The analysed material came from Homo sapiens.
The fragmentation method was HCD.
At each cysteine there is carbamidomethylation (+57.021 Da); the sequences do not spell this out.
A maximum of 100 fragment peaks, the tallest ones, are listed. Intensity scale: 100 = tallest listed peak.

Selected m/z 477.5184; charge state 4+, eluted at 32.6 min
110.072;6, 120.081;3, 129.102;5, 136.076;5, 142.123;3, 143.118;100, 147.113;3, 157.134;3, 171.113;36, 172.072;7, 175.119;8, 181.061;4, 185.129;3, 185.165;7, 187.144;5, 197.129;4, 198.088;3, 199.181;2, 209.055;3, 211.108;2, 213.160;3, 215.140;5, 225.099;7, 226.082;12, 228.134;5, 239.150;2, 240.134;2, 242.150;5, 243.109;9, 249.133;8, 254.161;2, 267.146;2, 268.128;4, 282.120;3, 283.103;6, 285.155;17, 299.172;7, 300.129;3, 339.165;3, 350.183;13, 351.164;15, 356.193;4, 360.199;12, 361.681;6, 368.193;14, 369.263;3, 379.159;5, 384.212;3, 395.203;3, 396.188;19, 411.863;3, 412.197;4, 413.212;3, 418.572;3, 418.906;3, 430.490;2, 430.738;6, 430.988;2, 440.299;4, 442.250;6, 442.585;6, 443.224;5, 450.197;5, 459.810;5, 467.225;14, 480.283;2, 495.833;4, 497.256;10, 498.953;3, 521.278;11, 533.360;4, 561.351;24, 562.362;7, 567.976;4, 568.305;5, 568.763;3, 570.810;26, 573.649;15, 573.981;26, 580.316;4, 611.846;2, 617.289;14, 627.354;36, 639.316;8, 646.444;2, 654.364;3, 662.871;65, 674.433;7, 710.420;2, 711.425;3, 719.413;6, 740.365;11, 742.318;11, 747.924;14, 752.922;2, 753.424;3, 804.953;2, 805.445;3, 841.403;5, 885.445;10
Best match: AVQNGLALVRPPGHHGQR (almost certain)
Modified residues: none
Formula: C82H135N31O22
Theoretical neutral mass: 1906.0398 Da
Mass error: +2.5 ppm
Explained intensity: 59%
Backbone bonds with an ion: 12 of 17
Protein: Polyamine deacetylase HDAC10 (HDAC10, Q969S8)
Species: Homo sapiens
Precursor neutral mass: 1906.044 Da
Matched peaks: imm. H 110.072, a2+ 143.118, int. LA-CO 157.134, b2+ 171.113, int. NG 172.072, y1+ 175.119, int. LA 185.129, int. LV-CO 185.165, int. LV 213.160, int. VQ 228.134, int. GLA 242.150, int. QN 243.109, y4++ 249.133, int. RP 254.161, int. NGL 285.155, b3+ 299.172, int. QNG 300.129, int. NGLA 356.193, y3+ 360.199, int. LVR 369.263, b4-H2O+ 395.203, b4-NH3+ 396.188, b4+ 413.212, y11+++ 418.572, y11+++ isotope 418.906, int. ALVR 440.299, y12+++ 442.250, y12+++ isotope 442.585, y8++ 443.224, y4+ 497.256, y14+++ 498.953, y9++ 521.278, y10++ 570.810, y5-NH3+ 617.289, y11++ 627.354, b7+ 654.364, y12++ 662.871, y13++ 719.413, y14++ 747.924, y15++ 804.953, y8+ 885.445